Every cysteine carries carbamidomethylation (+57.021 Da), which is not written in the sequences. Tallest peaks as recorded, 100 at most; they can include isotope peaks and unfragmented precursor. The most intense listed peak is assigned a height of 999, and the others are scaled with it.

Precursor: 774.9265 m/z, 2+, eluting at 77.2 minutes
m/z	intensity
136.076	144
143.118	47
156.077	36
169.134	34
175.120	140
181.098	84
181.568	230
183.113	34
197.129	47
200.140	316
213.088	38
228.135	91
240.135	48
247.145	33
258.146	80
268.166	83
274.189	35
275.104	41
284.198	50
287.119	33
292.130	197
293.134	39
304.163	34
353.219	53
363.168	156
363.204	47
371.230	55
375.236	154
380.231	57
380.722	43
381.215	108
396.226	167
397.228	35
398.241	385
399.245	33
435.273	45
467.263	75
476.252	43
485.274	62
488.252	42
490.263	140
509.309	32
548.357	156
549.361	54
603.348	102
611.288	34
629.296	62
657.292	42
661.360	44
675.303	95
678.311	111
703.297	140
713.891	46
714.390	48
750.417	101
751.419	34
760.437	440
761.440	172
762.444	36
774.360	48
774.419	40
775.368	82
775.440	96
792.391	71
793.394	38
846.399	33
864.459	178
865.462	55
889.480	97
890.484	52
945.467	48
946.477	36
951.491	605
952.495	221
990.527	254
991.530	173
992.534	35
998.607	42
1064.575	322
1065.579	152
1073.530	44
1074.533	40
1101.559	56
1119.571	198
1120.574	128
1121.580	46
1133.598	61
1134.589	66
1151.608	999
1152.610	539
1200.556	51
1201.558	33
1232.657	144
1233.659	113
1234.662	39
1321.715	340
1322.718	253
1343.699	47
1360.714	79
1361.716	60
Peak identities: y1 +R at 175.120; y2 +V at 274.189; y3 +T at 375.236; y4 +D at 490.263; y5 +I at 603.348; y6 +F at 750.417; y7 +N at 864.459; y8 +S at 951.491; y8++ at 476.252; y9 +L at 1064.575; y10 +S at 1151.608; y11 +K(+42.01) at 1321.715; y11++ at 661.360; b2 +NL at 228.135; b3 +K(+42.01) at 398.241; b4 +S at 485.274; y10-H2O at 1133.598; y10-NH3 at 1134.589; b3-H2O at 380.231; b3-NH3 at 381.215; b4-H2O at 467.263; a2 at 200.140; int. K(+42.01)S-H2O at 240.135; int. K(+42.01)S at 258.146; int. LK(+42.01) at 284.198; int. LK(+42.01)S-H2O at 353.219; int. LK(+42.01)S at 371.230; immonium K(ac) at 143.118; b3 13C at 399.245; y6 13C at 751.419; y7 13C at 865.462; y8 13C at 952.495; y9 13C at 1065.579; y10 13C at 1152.610; y11 13C at 1322.718
Candidate: NLK(+42.01)SLSNFIDTVR - confident
Calculated monoisotopic mass: 1547.8308 Da; Mass error: +5.0 ppm; Explained intensity: 53%; Bond coverage: 11 of 12; Source protein: Protein disulfide isomerase MPD2 (MPD2, Q99316); Protein positions: 162-174; Organism: Saccharomyces cerevisiae; Measured neutral mass: 1547.838 Da; Order taken from the database: N1-L2

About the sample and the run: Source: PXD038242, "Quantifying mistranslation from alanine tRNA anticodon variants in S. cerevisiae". Sampled organism(s): Saccharomyces cerevisiae. Experimental condition: material: cells; medium: medium lacking leucine and uracil. Cleaved with trypsin. Note that the data were acquired on Orbitrap Eclipse with HCD fragmentation.